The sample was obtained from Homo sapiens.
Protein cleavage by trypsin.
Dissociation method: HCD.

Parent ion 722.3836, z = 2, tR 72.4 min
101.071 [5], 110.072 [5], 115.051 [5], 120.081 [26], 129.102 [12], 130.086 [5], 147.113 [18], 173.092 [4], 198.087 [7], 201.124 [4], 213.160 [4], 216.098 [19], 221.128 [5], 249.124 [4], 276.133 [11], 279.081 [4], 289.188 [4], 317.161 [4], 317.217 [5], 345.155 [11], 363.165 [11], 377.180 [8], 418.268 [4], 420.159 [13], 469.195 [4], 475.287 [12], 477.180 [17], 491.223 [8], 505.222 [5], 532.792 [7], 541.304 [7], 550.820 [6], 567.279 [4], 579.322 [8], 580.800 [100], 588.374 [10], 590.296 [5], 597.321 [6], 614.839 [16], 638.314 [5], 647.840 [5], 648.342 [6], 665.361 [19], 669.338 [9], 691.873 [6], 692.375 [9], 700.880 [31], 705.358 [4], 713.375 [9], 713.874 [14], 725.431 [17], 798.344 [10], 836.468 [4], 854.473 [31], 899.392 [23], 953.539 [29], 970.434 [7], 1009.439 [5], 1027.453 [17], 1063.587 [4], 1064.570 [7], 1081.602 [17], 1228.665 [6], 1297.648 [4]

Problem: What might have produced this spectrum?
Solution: [+43.0058]-ATFQVEHLGTGLK
Confidence in the match: 99%
Next best: n/a

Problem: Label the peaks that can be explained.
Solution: 101.071 -> Imm-Q; 110.072 -> Imm-H; 115.051 -> b1; 120.081 -> Imm-F; 129.102 -> y1-H2O; 130.086 -> y1-NH3; 147.113 -> y1; 198.087 -> b2-H2O; 216.098 -> b2; 221.128 -> int(TF-CO); 249.124 -> int(TF); 276.133 -> int(FQ); 317.217 -> y3; 345.155 -> b3-H2O; 363.165 -> b3; 377.180 -> int(TFQ); 418.268 -> y4; 475.287 -> y5; 491.223 -> b4; 532.792 -> y10-NH3++; 541.304 -> y10++; 588.374 -> y6; 590.296 -> b5; 614.839 -> y11++; 665.361 -> y12++; 713.375 -> parent-H2O++; 713.874 -> parent-NH3++; 725.431 -> y7; 836.468 -> y8-H2O; 854.473 -> y8; 953.539 -> y9; 1063.587 -> y10-H2O; 1064.570 -> y10-NH3; 1081.602 -> y10; 1228.665 -> y11; 1297.648 -> b12

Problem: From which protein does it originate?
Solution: MAX gene-associated protein (MGA, Q8IWI9), residues 2873 to 2885.